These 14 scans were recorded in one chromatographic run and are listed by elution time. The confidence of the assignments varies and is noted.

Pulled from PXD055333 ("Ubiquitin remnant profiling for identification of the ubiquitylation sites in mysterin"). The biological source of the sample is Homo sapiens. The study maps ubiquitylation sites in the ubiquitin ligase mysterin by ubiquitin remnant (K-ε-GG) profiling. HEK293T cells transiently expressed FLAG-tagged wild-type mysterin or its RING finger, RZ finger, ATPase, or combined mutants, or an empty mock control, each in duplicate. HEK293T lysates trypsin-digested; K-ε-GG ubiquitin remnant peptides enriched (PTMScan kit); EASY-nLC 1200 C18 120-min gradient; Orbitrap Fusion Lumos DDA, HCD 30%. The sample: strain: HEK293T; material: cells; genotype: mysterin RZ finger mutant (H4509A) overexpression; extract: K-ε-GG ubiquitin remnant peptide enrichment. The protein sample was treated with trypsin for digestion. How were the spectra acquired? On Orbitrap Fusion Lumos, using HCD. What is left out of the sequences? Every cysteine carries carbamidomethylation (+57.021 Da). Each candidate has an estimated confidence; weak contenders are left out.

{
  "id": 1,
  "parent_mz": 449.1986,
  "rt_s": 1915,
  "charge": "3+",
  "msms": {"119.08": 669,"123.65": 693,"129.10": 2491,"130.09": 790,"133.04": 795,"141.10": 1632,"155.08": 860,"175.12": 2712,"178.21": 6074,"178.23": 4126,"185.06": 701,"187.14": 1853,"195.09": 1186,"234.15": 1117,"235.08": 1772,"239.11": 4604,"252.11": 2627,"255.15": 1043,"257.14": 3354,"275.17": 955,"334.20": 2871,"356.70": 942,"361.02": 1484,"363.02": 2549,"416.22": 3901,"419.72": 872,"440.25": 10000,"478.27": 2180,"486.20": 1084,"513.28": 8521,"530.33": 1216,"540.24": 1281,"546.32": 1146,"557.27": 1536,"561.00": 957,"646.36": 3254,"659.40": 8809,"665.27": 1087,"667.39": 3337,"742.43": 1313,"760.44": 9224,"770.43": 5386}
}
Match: EAK[GG]DCDPGSPR - 90%
Precursor error: +0.8 ppm
Share of listed intensity explained: 19%
Bond coverage: 3 of 10
Protein: Vigilin (HDLBP, Q00341)
Fragment annotation:
175.12,y1+
416.22,y4+
513.28,y5+
257.14,y5++
255.15,y2-NH3+
540.24,b4-H2O+
133.04,C(cam) immonium

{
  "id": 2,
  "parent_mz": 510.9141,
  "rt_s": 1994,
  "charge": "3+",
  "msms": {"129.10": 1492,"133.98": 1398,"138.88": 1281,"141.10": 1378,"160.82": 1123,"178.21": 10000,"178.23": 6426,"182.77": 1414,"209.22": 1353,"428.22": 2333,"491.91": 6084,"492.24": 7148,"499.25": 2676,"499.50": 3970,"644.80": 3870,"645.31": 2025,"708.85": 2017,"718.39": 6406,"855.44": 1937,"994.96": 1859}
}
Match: K[GG]CCIHGSGLQTR - 90%
Precursor error: +0.9 ppm
Share of listed intensity explained: 22%
Bond coverage: 3 of 11
Protein: dTDP-D-glucose 4,6-dehydratase (TGDS, O95455)
Fragment annotation:
718.39,y7+
855.44,y8+
428.22,y8++
644.80,y11++

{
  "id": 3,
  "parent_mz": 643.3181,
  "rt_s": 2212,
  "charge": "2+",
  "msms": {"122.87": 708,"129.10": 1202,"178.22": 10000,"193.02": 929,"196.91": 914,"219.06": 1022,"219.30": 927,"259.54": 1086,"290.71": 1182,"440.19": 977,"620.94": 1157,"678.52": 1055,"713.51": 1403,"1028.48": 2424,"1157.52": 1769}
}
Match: KEMMK[GG]ETFK - 75%; else KEMMKETFK[GG] - 10%
Localization is not certain.
Protein: Dephospho-CoA kinase domain-containing protein (DCAKD, Q8WVC6)
Fragment annotation for the first candidate:
1028.48,y7+
1157.52,y8+
129.10,y1-H2O+

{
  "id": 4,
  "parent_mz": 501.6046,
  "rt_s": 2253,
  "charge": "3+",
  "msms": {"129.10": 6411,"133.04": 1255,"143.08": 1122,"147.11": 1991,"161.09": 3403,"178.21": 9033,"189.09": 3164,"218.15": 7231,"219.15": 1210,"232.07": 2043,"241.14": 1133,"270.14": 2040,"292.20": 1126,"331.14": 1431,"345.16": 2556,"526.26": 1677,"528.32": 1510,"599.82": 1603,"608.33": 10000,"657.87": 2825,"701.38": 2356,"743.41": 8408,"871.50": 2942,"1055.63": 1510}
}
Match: TSVCALKPK[GG]ADAK - 99%
Precursor error: -0.2 ppm
Share of listed intensity explained: 83%
Bond coverage: 8 of 12
Protein: Guanine nucleotide-binding protein subunit beta-like protein 1 (GNB1L, Q9BYB4)
Fragment annotation:
147.11,y1+
218.15,y2+
743.41,y6+
871.50,y7+
1055.63,y9+
528.32,y9++
608.33,y10++
657.87,y11++
701.38,y12++
189.09,b2+
129.10,y1-H2O+
599.82,y10-NH3++
270.14,b3-H2O+
161.09,a2+
232.07,int. CA
331.14,int. VCA
345.16,int. CAL
526.26,int. PK[GG]AD
133.04,C(cam) immonium

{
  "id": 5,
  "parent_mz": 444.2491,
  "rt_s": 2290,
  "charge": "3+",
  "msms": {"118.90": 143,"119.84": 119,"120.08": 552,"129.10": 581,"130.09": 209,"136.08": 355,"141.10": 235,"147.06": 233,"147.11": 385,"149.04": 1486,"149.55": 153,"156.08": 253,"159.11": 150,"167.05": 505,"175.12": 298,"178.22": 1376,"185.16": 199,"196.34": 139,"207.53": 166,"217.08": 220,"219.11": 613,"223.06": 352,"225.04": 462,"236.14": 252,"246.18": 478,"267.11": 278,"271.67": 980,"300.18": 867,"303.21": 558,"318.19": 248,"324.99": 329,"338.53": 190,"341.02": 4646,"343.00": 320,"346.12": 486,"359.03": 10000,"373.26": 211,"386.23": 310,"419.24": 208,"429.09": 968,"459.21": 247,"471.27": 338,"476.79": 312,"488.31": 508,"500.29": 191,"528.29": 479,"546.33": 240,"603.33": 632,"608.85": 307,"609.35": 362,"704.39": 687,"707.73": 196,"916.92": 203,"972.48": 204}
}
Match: RK[GG]EVTDEIVK - 90%
Precursor error: +0.2 ppm
Share of listed intensity explained: 13%
Bond coverage: 7 of 9
Protein: Tryptophan--tRNA ligase, cytoplasmic (WARS1, P23381)
Fragment annotation:
147.11,y1+
246.18,y2+
488.31,y4+
603.33,y5+
704.39,y6+
528.29,b3+
972.48,b7+
129.10,y1-H2O+
130.09,y1-NH3+
609.35,b4-H2O+
500.29,a3+

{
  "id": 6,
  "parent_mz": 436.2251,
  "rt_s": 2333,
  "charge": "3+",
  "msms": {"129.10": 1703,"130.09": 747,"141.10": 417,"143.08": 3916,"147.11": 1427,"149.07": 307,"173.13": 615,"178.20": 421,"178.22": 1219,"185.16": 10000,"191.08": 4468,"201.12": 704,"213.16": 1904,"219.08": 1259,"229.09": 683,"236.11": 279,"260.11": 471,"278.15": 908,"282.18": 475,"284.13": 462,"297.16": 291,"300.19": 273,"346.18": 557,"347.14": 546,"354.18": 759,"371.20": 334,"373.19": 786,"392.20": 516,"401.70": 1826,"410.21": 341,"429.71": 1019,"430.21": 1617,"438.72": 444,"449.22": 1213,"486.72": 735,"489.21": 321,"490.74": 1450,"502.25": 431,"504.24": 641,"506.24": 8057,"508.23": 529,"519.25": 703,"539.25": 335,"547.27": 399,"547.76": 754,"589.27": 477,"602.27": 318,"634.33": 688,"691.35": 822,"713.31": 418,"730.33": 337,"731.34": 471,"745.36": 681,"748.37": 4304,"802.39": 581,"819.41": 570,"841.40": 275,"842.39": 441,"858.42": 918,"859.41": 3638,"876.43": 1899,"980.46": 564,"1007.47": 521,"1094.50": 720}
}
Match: VISMQK[GG]GGNMK - 99%
Precursor error: +0.1 ppm
Share of listed intensity explained: 69%
Bond coverage: 9 of 10
Protein: Creatine kinase B-type (CKB, P12277)
Fragment annotation:
147.11,y1+
278.15,y2+
392.20,y3+
449.22,y4+
506.24,y5+
748.37,y6+
876.43,y7+
438.72,y7++
1007.47,y8+
504.24,y8++
1094.50,y9+
547.76,y9++
213.16,b2+
300.19,b3+
129.10,y1-H2O+
130.09,y1-NH3+
489.21,y5-NH3+
731.34,y6-NH3+
859.41,y7-NH3+
430.21,y7-NH3++
282.18,b3-H2O+
185.16,a2+
173.13,int. IS-CO
191.08,int. SM-CO
201.12,int. IS
219.08,int. SM
229.09,int. GGN
260.11,int. MQ
347.14,int. SMQ
371.20,int. QK[GG]
502.25,int. MQK[GG]
589.27,int. SMQK[GG]

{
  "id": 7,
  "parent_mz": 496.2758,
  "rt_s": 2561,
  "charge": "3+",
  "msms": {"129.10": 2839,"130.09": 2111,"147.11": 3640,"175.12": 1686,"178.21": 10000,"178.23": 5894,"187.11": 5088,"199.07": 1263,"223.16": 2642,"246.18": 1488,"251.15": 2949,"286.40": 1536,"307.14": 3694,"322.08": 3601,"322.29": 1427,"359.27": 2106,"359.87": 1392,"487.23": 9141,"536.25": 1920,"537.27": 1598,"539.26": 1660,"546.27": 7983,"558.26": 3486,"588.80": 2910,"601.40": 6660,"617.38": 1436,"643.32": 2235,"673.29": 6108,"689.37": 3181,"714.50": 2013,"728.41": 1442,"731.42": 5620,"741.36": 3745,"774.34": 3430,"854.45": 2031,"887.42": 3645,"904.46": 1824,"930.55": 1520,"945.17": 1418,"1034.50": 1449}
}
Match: RPYEPINSIK[GG]R - 90%
Precursor error: +0.2 ppm
Share of listed intensity explained: 15%
Bond coverage: 5 of 10
Protein: General transcription factor 3C polypeptide 2 (GTF3C2, Q8WUA4)
Fragment annotation:
175.12,y1+
617.38,y4+
731.42,y5+
546.27,b4+
643.32,b5+

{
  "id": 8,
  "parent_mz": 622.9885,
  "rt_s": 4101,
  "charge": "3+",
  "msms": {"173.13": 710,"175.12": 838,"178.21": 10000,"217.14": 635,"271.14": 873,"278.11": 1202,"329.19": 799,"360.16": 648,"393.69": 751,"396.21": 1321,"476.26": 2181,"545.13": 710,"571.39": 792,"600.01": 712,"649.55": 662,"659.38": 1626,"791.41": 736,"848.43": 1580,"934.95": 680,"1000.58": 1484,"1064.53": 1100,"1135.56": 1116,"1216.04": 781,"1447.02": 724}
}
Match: GGYVIK[GG]ASEGPAFFPGR - 99%
Precursor error: +0.7 ppm
Share of listed intensity explained: 33%
Bond coverage: 8 of 16
Protein: Phenylalanine--tRNA ligase beta subunit (FARSB, Q9NSD9)
Fragment annotation:
175.12,y1+
329.19,y3+
476.26,y4+
791.41,y7+
396.21,y7++
848.43,y8+
1064.53,y10+
1135.56,y11+
278.11,b3+

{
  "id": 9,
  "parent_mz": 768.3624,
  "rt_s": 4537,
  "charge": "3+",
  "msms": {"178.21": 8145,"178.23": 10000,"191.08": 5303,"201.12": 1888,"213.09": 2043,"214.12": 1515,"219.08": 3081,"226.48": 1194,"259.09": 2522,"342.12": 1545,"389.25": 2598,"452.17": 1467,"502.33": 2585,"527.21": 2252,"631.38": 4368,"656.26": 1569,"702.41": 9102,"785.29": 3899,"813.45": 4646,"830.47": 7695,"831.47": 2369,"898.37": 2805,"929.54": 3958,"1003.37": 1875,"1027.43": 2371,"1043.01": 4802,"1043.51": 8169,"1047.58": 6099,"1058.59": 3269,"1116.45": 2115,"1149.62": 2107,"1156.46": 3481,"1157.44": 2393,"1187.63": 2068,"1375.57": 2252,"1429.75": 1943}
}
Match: MSPDEGQEELEEVQAELK[GG]K - 98%
Precursor error: +0.8 ppm
Share of listed intensity explained: 57%
Bond coverage: 11 of 18
Protein: Putative divalent cation/proton antiporter TMEM165 (TMEM165, Q9HC07)
Fragment annotation:
389.25,y2+
502.33,y3+
631.38,y4+
702.41,y5+
830.47,y6+
929.54,y7+
1058.59,y8+
1187.63,y9+
1429.75,y11+
1043.01,y17++
219.08,b2+
1003.37,b9+
1116.45,b10+
813.45,y6-NH3+
191.08,a2+
213.09,int. PD
259.09,int. EE
527.21,int. PDEGQ
1043.51,y17++ iso1

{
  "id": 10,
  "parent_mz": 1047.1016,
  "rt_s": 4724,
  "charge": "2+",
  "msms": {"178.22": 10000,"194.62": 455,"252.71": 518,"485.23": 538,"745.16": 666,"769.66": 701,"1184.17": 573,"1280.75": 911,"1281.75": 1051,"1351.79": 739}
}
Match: EVIASK[GG]APLETPTQLLLR - 60%; else other - 40%
Fragment annotation:
1280.75,y11+
1351.79,y12+
1281.75,y11+ iso1

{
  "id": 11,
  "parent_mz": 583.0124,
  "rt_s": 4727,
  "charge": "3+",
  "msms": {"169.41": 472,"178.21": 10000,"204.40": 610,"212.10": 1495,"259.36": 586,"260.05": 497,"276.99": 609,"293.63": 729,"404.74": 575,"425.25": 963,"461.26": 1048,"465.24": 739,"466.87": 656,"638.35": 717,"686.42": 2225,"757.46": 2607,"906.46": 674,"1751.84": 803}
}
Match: HDVIK[GG]GLLATSLLPR - 60%; else other - 40%
Fragment annotation:
686.42,y6+
757.46,y7+
465.24,b4+

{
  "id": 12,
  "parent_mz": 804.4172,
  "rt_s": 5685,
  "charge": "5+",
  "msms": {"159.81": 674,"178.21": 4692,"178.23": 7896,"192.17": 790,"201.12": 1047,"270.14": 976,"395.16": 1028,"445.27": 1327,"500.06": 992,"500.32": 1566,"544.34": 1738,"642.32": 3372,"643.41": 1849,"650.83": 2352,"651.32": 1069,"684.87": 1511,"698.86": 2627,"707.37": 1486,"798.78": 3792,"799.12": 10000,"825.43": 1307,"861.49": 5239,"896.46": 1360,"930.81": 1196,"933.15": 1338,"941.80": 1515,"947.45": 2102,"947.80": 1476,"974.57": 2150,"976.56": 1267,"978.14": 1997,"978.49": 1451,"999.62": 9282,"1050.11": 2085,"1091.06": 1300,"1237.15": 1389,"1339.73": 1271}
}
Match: LSSLPFQK[GG]IQHSITAQDHQPTPDSCIISMVVGQLK - 60%; else other - 40%
Fragment annotation:
445.27,y4+
544.34,y5+
643.41,y6+
861.49,y8+
974.57,y9+
201.12,b2+
270.14,b3-H2O+

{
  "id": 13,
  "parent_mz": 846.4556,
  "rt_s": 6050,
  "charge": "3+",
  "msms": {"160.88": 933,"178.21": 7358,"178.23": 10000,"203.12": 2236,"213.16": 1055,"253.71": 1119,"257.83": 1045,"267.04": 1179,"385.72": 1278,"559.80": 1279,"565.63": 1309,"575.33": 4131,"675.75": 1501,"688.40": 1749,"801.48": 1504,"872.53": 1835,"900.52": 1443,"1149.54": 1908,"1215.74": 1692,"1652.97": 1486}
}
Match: VMETNYFGPVALTK[GG]ALLPSMIK - 90%
Precursor error: +0.6 ppm
Share of listed intensity explained: 31%
Bond coverage: 6 of 21
Protein: Dehydrogenase/reductase SDR family member 7B (DHRS7B, Q6IAN0)
Fragment annotation:
575.33,y5+
688.40,y6+
801.48,y7+
872.53,y8+
1652.97,y15+
900.52,y16++
203.12,a2+

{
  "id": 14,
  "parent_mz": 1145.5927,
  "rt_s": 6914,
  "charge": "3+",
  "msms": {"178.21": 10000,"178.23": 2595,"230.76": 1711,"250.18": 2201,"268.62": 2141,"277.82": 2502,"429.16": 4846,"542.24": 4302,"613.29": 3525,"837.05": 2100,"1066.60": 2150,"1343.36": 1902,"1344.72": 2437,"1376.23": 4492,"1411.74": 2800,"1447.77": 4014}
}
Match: [Acetyl]-AEEGIAAGGVM[Oxidation]DVNTALQEVLK[GG]TALIHDGLAR - 60%; else other - 40%
Fragment annotation:
1066.60,y10+
1376.23,y25++
1411.74,y26++
429.16,b4+
542.24,b5+
613.29,b6+